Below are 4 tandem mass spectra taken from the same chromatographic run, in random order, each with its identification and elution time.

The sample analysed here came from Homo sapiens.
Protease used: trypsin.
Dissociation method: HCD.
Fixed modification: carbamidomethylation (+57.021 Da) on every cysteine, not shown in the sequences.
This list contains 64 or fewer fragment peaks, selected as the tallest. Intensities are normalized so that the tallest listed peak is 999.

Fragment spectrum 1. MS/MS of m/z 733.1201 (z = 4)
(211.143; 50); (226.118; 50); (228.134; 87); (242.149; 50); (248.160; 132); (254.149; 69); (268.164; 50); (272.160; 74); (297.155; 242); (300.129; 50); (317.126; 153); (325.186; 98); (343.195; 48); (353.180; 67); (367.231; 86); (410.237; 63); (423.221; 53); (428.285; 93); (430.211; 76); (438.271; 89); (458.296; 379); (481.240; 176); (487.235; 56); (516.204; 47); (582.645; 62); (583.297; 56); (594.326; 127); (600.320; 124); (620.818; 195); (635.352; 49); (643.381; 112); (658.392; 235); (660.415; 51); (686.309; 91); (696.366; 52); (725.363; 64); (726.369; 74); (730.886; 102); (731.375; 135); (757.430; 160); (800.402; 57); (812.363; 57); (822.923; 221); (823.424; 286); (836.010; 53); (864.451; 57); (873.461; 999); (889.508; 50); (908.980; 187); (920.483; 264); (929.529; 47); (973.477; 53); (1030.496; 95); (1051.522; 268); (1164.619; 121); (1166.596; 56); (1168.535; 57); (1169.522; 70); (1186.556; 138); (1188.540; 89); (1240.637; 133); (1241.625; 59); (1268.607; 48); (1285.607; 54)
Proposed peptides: {"MGQLGLGNQTDAVPSPAQIMYNGQPITK": 0.99}
Peak identities: 248.16 y2; 458.30 y4; 643.38 y6; 757.43 y7; 920.48 y8; 1051.52 y9; 1164.62 y10; 730.89 y13 2+; 822.92 y15 2+; 317.13 b3; 430.21 b4; 487.24 b5; 600.32 b6; 1186.56 b12; 1285.61 b13; 1241.63 y24-H2O 2+; 583.30 b6-NH3; 1168.54 b12-H2O; 1169.52 b12-NH3; 1268.61 b13-NH3; 228.13 int(GLG); 268.16 int(AVP); 297.16 int(PAQ); 300.13 int(GNQ); 353.18 int(PSPA); 410.24 int(PAQI); 481.24 int(PSPAQ); 594.33 int(PSPAQI); 823.42 y15 2+ iso1
Eluted at 226.4 min

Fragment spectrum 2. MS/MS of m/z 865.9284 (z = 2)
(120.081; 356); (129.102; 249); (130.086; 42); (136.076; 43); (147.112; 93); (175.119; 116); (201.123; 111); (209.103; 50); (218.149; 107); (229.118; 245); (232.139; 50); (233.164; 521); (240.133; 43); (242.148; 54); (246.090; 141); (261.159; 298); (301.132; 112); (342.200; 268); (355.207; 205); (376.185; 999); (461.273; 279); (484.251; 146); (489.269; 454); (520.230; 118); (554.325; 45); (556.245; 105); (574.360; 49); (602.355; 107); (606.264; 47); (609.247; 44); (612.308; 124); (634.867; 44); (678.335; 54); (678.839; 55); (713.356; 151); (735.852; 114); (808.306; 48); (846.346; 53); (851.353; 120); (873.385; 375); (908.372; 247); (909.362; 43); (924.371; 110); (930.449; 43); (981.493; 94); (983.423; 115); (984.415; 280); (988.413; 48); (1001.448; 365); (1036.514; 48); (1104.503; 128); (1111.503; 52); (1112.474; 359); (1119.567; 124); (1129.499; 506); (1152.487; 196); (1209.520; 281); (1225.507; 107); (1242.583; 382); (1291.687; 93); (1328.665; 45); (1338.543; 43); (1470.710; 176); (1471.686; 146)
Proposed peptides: {"FIDLLQQCTQEHAK": 0.99}
Peak identities: 147.11 y1; 218.15 y2; 355.21 y3; 484.25 y4; 612.31 y5; 713.36 y6; 873.39 y7; 1001.45 y8; 1129.50 y9; 1242.58 y10; 678.34 y11 2+; 1470.71 y12; 735.85 y12 2+; 261.16 b2; 376.19 b3; 489.27 b4; 602.36 b5; 129.10 y1-H2O; 130.09 y1-NH3; 201.12 y2-NH3; 983.42 y8-H2O; 984.42 y8-NH3; 1111.50 y9-H2O; 1112.47 y9-NH3; 556.25 y9-H2O 2+; 233.16 a2; 461.27 a4; 574.36 a5; 209.10 int(HA); 229.12 int(ID); 242.15 int(LQ); 342.20 int(IDL); 120.08 imm(F); 678.84 y11 2+ iso1
Eluted at 123.9 min

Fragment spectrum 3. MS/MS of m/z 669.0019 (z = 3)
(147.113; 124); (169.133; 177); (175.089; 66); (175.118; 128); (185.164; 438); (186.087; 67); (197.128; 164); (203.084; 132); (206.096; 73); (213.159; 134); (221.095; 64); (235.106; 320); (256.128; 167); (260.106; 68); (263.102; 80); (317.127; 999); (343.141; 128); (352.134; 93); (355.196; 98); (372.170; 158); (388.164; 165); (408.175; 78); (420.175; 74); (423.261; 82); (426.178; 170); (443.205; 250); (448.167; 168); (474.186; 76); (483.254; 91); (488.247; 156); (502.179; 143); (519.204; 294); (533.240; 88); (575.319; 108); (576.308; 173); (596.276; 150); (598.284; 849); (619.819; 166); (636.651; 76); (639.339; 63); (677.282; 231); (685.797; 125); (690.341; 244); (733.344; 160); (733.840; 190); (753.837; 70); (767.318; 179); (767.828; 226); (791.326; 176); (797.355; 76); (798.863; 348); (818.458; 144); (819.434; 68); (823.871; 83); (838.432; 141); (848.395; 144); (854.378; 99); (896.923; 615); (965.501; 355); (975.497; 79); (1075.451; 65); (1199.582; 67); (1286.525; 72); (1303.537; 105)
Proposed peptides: {"VLPVMHESHHAQSEYIK": 0.99}
Peak identities: 147.11 y1; 423.26 y3; 639.34 y5; 838.43 y7; 975.50 y8; 488.25 y8 2+; 1199.58 y10; 733.34 y12 2+; 798.86 y13 2+; 848.40 y14 2+; 896.92 y15 2+; 598.28 y15 3+; 213.16 b2; 185.16 a2; 733.84 y12 2+ iso1
Eluted at 53.2 min

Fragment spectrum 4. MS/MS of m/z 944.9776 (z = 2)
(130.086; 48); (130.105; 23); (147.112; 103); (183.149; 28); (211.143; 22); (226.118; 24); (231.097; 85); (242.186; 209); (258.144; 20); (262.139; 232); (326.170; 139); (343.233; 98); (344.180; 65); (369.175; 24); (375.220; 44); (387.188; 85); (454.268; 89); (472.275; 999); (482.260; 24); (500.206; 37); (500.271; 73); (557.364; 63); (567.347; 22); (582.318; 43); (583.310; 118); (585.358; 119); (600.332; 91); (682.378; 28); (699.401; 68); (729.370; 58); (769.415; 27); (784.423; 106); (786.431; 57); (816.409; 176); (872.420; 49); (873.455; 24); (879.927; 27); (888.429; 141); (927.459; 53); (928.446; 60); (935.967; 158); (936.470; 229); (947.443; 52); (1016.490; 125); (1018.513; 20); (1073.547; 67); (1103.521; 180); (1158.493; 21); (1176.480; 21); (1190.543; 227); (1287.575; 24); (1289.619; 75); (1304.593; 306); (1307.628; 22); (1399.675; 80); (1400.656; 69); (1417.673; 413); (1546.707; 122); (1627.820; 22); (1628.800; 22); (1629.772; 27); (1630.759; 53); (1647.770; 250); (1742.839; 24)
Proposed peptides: {"IKTELNSSAESEQPLDK": 0.99}
Peak identities: 147.11 y1; 262.14 y2; 375.22 y3; 600.33 y5; 729.37 y6; 816.41 y7; 1016.49 y9; 1103.52 y10; 1190.54 y11; 1304.59 y12; 1546.71 y14; 1647.77 y15; 888.43 y16 2+; 242.19 b2; 343.23 b3; 472.28 b4; 585.36 b5; 699.40 b6; 786.43 b7; 873.46 b8; 1073.55 b10; 1289.62 b12; 1417.67 b13; 1627.82 b15; 1742.84 b16; 130.09 y1-NH3; 582.32 y5-H2O; 583.31 y5-NH3; 1287.58 y12-NH3; 1629.77 y15-H2O; 1630.76 y15-NH3; 879.93 y16-NH3 2+; 454.27 b4-H2O; 567.35 b5-H2O; 682.38 b6-NH3; 769.42 b7-NH3; 1399.68 b13-H2O; 1400.66 b13-NH3; 557.36 a5; 935.97 p-H2O 2+; 936.47 p-NH3 2+; 183.15 int(PL-CO); 211.14 int(PL); 226.12 int(QP); 231.10 int(TE); 326.17 int(PLD); 344.18 int(TEL)
Eluted at 60.3 min